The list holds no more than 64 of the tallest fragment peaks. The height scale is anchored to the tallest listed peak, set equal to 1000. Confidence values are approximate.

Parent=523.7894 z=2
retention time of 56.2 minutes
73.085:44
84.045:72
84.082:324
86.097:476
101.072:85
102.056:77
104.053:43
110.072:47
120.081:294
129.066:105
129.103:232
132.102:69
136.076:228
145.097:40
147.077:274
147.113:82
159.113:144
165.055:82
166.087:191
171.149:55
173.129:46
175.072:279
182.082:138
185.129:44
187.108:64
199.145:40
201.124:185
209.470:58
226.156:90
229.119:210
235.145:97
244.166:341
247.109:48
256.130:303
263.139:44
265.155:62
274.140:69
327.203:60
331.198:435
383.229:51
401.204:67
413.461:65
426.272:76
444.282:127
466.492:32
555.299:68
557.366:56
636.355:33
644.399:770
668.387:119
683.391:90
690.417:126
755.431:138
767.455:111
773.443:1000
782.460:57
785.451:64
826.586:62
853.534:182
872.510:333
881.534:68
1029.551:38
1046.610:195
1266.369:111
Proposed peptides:
1. SSVESIISPK: 0.99
PTMs: none | Precursor mass error: -1.2 ppm | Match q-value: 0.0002 | Protein match: Double-strand-break repair protein rad21 homolog (RAD21, O60216) | Location: 39-48 | Taxon: Homo sapiens
Annotation: {"y1+": 147.113, "y2+": 244.166, "y3+": 331.198, "y4+": 444.282, "y5+": 557.366, "y6+": 644.399, "y7+": 773.443, "y8+": 872.510, "b2+": 175.072, "b3+": 274.140, "y1-H2O+": 129.103, "y2-H2O+": 226.156, "y4-H2O+": 426.272, "y7-H2O+": 755.431, "b3-H2O+": 256.130, "a2+": 147.077, "int. SV-CO": 159.113, "int. SI-CO": 173.129, "int. SV": 187.108, "int. SI": 201.124, "int. VE": 229.119, "imm(E-H2O)": 84.045, "imm(K-NH3)": 84.082, "imm(L/I)": 86.097, "imm(E)": 102.056}

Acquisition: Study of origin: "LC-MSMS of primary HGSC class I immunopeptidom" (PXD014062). The sample analysed here came from Homo sapiens. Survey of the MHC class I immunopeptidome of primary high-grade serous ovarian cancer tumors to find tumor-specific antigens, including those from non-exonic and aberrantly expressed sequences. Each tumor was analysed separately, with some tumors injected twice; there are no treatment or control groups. Protease digestion: not performed. The data come from Q Exactive HF.